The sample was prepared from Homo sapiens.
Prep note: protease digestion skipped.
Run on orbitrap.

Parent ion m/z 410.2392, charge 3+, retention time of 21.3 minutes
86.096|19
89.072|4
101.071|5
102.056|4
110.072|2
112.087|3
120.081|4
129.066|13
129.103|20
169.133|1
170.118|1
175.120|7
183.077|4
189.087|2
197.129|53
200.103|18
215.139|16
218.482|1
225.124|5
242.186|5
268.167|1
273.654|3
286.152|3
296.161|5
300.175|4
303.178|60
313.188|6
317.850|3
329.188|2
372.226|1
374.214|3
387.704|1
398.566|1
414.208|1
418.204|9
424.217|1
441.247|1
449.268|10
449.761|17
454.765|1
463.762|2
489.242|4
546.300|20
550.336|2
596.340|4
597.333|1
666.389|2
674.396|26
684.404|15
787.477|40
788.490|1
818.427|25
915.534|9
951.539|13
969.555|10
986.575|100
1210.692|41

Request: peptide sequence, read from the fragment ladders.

The 3+ precursor ion, m/z 410.2392, has neutral mass 1227.696 Da.

Stepping through the y ions from the C-terminus, beginning from water plus a proton (19.018):
y1 175.120: +156.102 = R
y2 303.178: +128.058 = Q
y3 418.204: +115.026 = D
y4 546.300: +128.096 = K
y5 674.396: +128.096 = K
y6 787.477: +113.081 = L/I
y7 915.534: +128.057 = Q
y8 986.575: +71.041 = A
Spacing between the final y ion and MH+: 242.13 = a gap that fits E + L/I, or K + N (order open)

That gives <gap 242.13>AQLKKDQR; these steps do not settle the rest. Each L may be isoleucine.

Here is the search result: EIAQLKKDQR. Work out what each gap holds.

EI weighs 242.127, for the gap of 242.13.
The peptide's calculated mass is 1227.694 Da.

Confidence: firm, 99%
Peaks accounted for:
m/z 86.096: imm L/I
m/z 101.071: imm Q
m/z 102.056: a1
m/z 112.087: imm R-NH3
m/z 175.120: y1
m/z 200.103: int(AQ)
m/z 215.139: a2
m/z 225.124: b2-H2O
m/z 242.186: int(LK)
m/z 273.654: y4²⁺
m/z 286.152: y2-NH3
m/z 296.161: b3-H2O
m/z 303.178: y2
m/z 313.188: int(IAQ)
m/z 329.188: y5-NH3²⁺
m/z 372.226: int(KKD)
m/z 418.204: y3
m/z 424.217: b4-H2O
m/z 449.268: y7-H2O²⁺
m/z 449.761: y7-NH3²⁺
m/z 454.765: b8-H2O²⁺
m/z 463.762: b8²⁺
m/z 546.300: y4
m/z 550.336: y9²⁺
m/z 666.389: b6-NH3
m/z 674.396: y5
m/z 787.477: y6
m/z 915.534: y7
m/z 969.555: y8-NH3
m/z 986.575: y8